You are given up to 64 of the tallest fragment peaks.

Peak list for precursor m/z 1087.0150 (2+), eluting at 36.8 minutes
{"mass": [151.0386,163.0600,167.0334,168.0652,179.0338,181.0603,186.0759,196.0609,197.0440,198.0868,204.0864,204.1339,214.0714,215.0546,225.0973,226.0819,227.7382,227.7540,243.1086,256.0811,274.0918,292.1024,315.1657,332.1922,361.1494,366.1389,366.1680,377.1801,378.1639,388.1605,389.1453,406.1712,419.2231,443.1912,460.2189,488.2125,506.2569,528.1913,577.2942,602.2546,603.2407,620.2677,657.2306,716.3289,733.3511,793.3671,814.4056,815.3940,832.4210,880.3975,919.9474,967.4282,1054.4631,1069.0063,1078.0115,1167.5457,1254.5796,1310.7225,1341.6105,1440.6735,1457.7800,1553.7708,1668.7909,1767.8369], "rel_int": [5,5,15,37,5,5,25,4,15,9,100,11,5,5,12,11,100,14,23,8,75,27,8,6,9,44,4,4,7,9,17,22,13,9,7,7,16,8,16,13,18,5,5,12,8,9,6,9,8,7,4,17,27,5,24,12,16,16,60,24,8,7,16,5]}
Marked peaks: 204.1339 = y2, 225.0973 = b2-H2O, 226.0819 = b2-NH3, 243.1086 = b2, 315.1657 = y3-NH3, 332.1922 = y3, 377.1801 = NYV internal, 378.1639 = YVD internal, 388.1605 = b3-H2O, 389.1453 = b3-NH3, 406.1712 = b3, 419.2231 = y4, 488.2125 = b4-NH3, 506.2569 = y5, 577.2942 = y6, 602.2546 = b5-H2O, 603.2407 = b5-NH3, 620.2677 = b5, 716.3289 = b6-NH3, 733.3511 = b6, 793.3671 = y8, 814.4056 = b7-H2O, 815.3940 = b7-NH3, 832.4210 = b7, 880.3975 = y9, 967.4282 = y10, 1054.4631 = y11, 1078.0115 = precursor-H2O++, 1167.5457 = y12, 1254.5796 = y13, 1341.6105 = y14, 1440.6735 = y15, 1553.7708 = y16, 1668.7909 = y17
Peptide candidates:
#1 QNYVDLVSSLSSSSEASSQGK [0.99]
PTMs: none
Molecular formula: C89H145N25O38
Calculated mass: 2172.0182 Da
Error: -1.3 ppm
Intensity explained: 45%
Backbone bonds with an ion: 17 of 20
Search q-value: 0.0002
Precursor neutral mass: 2172.015 Da

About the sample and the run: The digesting enzyme was trypsin. Fragmentation type: HCD.